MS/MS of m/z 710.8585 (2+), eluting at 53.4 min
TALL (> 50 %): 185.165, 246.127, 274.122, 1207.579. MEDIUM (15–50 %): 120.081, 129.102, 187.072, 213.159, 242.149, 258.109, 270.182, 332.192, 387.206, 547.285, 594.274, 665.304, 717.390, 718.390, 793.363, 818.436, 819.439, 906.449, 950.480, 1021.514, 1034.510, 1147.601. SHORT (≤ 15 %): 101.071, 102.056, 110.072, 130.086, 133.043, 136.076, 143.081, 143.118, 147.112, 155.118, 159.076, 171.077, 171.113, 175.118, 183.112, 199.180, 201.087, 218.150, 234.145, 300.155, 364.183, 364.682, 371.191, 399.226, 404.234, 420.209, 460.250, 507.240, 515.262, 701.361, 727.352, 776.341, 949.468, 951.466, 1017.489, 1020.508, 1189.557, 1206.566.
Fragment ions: 147.112 = y1+, 234.145 = y2+, 420.209 = y4+, 507.240 = y5+, 594.274 = y6+, 665.304 = y7+, 793.363 = y8+, 906.449 = y9+, 1034.510 = y10+, 1147.601 = y11+, 274.122 = b2+, 387.206 = b3+, 515.262 = b4+, 129.102 = y1-H2O+, 130.086 = y1-NH3+, 776.341 = y8-NH3+, 1017.489 = y10-NH3+, 133.043 = a1+, 246.127 = a2+, 101.071 = immonium Q, 102.056 = immonium E
Peptide candidates:
* C(+57.02)LLQIQASSGESK (99%)
PTMs: carbamidomethylation on C1
Elemental formula: C58H101N17O22S
Bond coverage: 10 of 12
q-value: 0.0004

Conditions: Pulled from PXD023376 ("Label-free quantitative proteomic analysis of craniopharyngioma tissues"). The biological source of the sample is Homo sapiens. The sample: material: tumor tissue; clinical group: papillary craniopharyngioma. Proteins were proteolysed with trypsin. The mass spectrometer used was Q Exactive Plus, with HCD as the fragmentation method.